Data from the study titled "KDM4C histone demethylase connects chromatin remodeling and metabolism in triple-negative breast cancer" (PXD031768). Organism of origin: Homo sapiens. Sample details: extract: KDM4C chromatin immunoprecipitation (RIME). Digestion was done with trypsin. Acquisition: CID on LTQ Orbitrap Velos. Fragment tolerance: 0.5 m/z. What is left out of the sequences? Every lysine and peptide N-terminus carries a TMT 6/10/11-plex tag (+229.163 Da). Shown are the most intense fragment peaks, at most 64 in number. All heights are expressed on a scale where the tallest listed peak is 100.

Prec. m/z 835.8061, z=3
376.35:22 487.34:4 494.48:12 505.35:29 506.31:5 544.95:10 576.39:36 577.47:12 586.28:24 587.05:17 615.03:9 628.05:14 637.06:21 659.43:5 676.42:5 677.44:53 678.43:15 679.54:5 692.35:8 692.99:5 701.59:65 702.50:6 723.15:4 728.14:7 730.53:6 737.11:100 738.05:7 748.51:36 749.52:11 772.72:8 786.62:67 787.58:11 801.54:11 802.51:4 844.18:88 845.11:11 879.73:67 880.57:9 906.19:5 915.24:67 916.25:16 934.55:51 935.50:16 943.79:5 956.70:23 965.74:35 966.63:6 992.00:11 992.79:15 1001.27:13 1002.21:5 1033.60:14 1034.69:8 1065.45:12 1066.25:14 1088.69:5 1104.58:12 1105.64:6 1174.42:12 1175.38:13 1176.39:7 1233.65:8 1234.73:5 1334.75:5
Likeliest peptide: TLKGETT[Dehydrated]TEAVDAATAEK
Probability: 70%
Lower-ranked matches: TLKGET[Dehydrated]TTEAVDAATAEK [10%]; TLKGETTT[Dehydrated]EAVDAATAEK [5%]; anything else [15%]
The site of the modification is ambiguous.
Protein's organism: Streptococcus sp.; Observed mass: 2504.396 Da
Ions assigned for the leading candidate: 376.35 y1, 505.35 y2, 576.39 y3, 677.44 y4, 748.51 y5, 934.55 y7, 1033.60 y8, 1104.58 y9, 1233.65 y10, 1334.75 y11, 494.48 b5^2, 1088.69 b6, 544.95 b6^2, 637.06 b8^2, 701.59 b9^2, 737.11 b10^2, 786.62 b11^2, 844.18 b12^2, 879.73 b13^2, 915.24 b14^2, 965.74 b15^2, 1001.27 b16^2, 1065.45 b17^2, 487.34 y2-H2O, 730.53 y5-H2O, 728.14 b10-H2O^2, 906.19 b14-H2O^2, 956.70 b15-H2O^2, 992.00 b16-H2O^2, 801.54 b3 or y6-H2O, 506.31 y2 iso1, 577.47 y3 iso1, 678.43 y4 iso1, 749.52 y5 iso1, 935.50 y7 iso1, 1034.69 y8 iso1, 1105.64 y9 iso1, 1234.73 y10 iso1